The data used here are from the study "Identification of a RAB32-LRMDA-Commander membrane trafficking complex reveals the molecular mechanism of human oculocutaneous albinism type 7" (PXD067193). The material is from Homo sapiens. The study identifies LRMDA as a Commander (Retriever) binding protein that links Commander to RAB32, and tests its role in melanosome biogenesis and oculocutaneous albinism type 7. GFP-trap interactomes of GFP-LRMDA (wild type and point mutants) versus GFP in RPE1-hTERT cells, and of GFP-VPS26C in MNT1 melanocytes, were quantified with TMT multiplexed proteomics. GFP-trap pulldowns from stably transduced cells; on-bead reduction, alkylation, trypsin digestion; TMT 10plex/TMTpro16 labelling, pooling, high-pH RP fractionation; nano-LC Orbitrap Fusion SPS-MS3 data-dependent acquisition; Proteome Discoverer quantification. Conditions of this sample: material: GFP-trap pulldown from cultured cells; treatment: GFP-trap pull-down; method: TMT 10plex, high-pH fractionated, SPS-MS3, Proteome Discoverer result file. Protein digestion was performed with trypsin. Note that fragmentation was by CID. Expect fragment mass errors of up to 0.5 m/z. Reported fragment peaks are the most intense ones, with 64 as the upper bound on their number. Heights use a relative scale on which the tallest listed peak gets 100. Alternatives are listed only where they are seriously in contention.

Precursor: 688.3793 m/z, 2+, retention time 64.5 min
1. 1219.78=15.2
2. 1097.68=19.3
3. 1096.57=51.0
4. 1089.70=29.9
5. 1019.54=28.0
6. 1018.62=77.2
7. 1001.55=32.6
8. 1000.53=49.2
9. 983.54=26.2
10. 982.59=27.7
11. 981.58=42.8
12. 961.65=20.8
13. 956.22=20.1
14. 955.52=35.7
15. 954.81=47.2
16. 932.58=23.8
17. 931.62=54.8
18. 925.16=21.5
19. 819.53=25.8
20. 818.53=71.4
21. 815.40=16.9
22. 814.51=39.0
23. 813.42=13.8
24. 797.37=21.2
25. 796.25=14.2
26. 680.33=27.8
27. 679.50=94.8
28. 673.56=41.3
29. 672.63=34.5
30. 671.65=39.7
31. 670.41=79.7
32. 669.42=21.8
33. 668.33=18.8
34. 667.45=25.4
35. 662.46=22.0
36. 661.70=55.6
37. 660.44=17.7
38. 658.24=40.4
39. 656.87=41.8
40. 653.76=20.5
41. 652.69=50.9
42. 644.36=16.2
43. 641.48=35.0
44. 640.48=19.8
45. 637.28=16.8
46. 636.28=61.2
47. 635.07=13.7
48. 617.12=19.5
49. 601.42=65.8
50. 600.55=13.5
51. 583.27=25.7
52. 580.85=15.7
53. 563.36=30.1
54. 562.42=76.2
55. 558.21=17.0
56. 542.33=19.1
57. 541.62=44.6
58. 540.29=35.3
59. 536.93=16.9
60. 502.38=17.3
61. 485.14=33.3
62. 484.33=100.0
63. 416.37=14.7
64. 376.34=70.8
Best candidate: NTAASLQQWK(tmt) (very high, 99%)
Error: -1.3 ppm; Explained intensity: 37%; Bond coverage: 7 of 9; From protein: Survival motor neuron protein (SMN1, Q16637); Position in protein: 84-93; Measured neutral mass: 1374.744 Da
Fragment annotation: 376.34: y1, 540.29: b6-H2O, 558.21: b6, 562.42: y2, 563.36: y2 iso1, 580.85: y8++, 669.42: b7-NH3, 679.50: prec-H2O++, 797.37: b8-NH3, 814.51: b8, 815.40: b8 iso1, 818.53: y4, 819.53: y4 iso1, 931.62: y5, 932.58: y5 iso1, 1000.53: b9, 1001.55: b9 iso1, 1018.62: y6, 1019.54: y6 iso1, 1089.70: y7